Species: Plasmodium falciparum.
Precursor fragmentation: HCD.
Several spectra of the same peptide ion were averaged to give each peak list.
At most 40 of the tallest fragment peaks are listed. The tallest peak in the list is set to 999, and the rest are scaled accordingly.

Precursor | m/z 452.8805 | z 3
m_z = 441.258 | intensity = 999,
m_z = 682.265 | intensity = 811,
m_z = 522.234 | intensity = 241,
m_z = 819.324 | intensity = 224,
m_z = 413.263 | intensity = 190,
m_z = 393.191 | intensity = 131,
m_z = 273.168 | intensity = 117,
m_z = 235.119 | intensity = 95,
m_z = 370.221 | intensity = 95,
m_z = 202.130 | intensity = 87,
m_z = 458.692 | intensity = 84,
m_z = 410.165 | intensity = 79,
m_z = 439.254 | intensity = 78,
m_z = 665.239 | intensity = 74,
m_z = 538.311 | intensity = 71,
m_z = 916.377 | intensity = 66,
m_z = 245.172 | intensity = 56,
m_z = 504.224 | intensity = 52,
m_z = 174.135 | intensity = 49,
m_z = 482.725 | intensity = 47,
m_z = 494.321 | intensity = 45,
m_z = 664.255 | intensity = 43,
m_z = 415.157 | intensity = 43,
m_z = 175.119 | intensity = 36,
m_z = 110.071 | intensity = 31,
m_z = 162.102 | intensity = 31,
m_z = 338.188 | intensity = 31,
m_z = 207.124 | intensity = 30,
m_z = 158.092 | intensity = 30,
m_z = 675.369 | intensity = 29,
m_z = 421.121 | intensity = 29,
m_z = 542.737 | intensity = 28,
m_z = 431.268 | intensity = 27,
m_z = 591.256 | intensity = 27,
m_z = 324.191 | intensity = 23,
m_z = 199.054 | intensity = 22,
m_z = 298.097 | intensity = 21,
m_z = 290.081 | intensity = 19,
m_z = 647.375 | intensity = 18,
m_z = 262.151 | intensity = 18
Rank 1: [+144.1021]-GAPAPHC[+57.0215]EMSR
Match confidence: 99%
Chemical formula: C52[13C]3H89N18[15N]O17S2
Theoretical neutral mass: 1355.6196 Da
Intensity explained: 93%
Backbone bonds with an ion: 10 of 10
What each peak is: y1 (175.12), y2 (262.15), y3 (393.19), y4 (522.23), y5 (682.27), y6 (819.32), y6^2+ (410.17), y7 (916.38), y7^2+ (458.69), y9^2+ (542.74), b1 (202.13), b2 (273.17), b3 (370.22), b4 (441.26), b5 (538.31), b6 (675.37), b6^2+ (338.19), b8^2+ (482.73), y1-NH3 (158.09), y4-H2O (504.22), y5-H2O (664.26), y5-NH3 (665.24), a1 (174.14), a2 (245.17), a4 (413.26), a6 (647.38), int(PH-CO) (207.12), int(PH) (235.12), int(C[+57.0215]E) (290.08), int(HC[+57.0215]) (298.10), int(C[+57.0215]EM) (421.12), Imm-H (110.07)